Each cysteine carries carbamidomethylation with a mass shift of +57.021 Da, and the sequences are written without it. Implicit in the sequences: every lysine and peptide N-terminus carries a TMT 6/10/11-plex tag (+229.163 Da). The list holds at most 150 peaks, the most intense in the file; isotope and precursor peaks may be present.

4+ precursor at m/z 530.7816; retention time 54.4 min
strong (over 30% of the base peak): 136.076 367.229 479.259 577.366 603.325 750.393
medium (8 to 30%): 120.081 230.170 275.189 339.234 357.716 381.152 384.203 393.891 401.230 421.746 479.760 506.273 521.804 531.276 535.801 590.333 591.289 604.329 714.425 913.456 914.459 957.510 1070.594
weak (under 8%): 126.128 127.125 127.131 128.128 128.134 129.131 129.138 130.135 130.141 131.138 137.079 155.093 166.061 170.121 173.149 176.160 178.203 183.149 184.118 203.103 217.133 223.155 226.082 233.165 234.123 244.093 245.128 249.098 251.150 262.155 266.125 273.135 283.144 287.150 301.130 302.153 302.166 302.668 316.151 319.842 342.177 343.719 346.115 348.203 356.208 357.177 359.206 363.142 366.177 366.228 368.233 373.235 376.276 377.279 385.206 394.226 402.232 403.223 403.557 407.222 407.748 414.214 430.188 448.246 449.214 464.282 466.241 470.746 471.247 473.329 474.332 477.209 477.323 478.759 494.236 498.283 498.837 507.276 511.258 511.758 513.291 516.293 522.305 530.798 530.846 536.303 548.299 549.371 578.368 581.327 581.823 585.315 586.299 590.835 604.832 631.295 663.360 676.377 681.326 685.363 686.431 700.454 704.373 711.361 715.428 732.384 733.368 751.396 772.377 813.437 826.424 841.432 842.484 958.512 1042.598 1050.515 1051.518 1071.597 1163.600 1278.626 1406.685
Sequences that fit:
#1 HPLHQDLHYFPFRPS, 99%
Mods: only the fixed ones; Molecular formula: C98[13C]4H143N26[15N]O23; Intensity explained: 78%; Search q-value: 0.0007; From protein: Phytanoyl-CoA dioxygenase, peroxisomal (Phyh, O35386); Position in protein: 172-186; Taxon: Mus musculus; Measured neutral mass: 2119.097 Da; Order taken from the database: P14-S15
Fragment assignments:
| m/z | ion |
|---|---|
| 479.259 | b6²⁺ |
| 603.325 | y5 |
| 136.076 | Imm-Y |
| 367.229 | b1 |
| 750.393 | y6 |
| 577.366 | b3 |
| 535.801 | b7²⁺ |
| 913.456 | y7 |
| 604.329 | y5 13C |
| 230.170 | cleaved tag |
| 401.230 | int(PFR) |
| 479.760 | b6²⁺ 13C |
| 120.081 | Imm-F |
| 1070.594 | b7 |
| 506.273 | y4 |
| 957.510 | b6 |
| 714.425 | b4 |
| 421.746 | b5²⁺ |
| 339.234 | a1 |
| 357.716 | b4²⁺ |
| 381.152 | int(HQD) |
| 591.289 | int(PLHQD) |
| 914.459 | y7 13C |
| 751.396 | y6 13C |
| 549.371 | a3 |
| 359.206 | y3 |
| 494.236 | int(LHQD) |
| 302.166 | y5²⁺ |
| 126.128 | reporter ion |
| 464.282 | b2 |
| 536.303 | b7²⁺ 13C |
| 203.103 | y2 |
| 245.128 | y4-NH3²⁺ |
| 470.746 | b6-NH3²⁺ |
| 251.150 | int(LH) |
| 1050.515 | y8 |
| 128.128 | reporter ion |
| 130.135 | reporter ion |
| 704.373 | int(PLHQDL) |
| 548.299 | int(FPFR) |
| 403.223 | b8³⁺ |
| 578.368 | b3 13C |
| 1278.626 | y10 |
| 1163.600 | y9 |
| 223.155 | int(LH-CO) |
| 1071.597 | b7 13C |
| 586.299 | y5-NH3 |
| 1042.598 | a7 |
| 342.177 | y3-NH3 |
| 266.125 | int(HQ) |
| 244.093 | int(QD) |
| 368.233 | b1 13C |
| 958.512 | b6 13C |
| 585.315 | y5-H2O |
| 686.431 | a4 |
| 414.214 | int(LHY) |
| 273.135 | int(HY-CO) |
| 130.141 | reporter ion |
| 301.130 | int(HY) |
| 128.134 | reporter ion |
| 127.131 | reporter ion |
| 842.484 | b5 |
| 319.842 | b6³⁺ |
| 772.377 | y12²⁺ |
| 129.138 | reporter ion |
| 184.118 | b1²⁺ |
| 131.138 | reporter ion |
| 357.177 | int(QDL) |
| 733.368 | y6-NH3 |
| 471.247 | b6-NH3²⁺ 13C |
| 732.384 | y6-H2O |
| 129.131 | reporter ion |
| 348.203 | int(PLH) |
| 366.177 | int(DLH) |
| 1406.685 | y11 |
| 1051.518 | y8 13C |
| 302.668 | y5²⁺ 13C |
| 507.276 | y4 13C |
| 402.232 | int(PFR) 13C |
| 498.283 | int(PFRP) |
| 403.557 | b8³⁺ 13C |
| 715.428 | b4 13C |
| 127.125 | reporter ion |
| 137.079 | Imm-Y 13C |

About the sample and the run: Sample: Mus musculus. Recorded for this sample: run type: fraction series; material: liver; genotype: Hlcs floxed; time: 24 h fasted; tmt mix: eGFP-injected control and iCre-injected Hlcs liver knockout; fraction: 9. The peptides result from digestion with trypsin. Mass spectrometer Orbitrap Fusion Lumos, fragmentation HCD.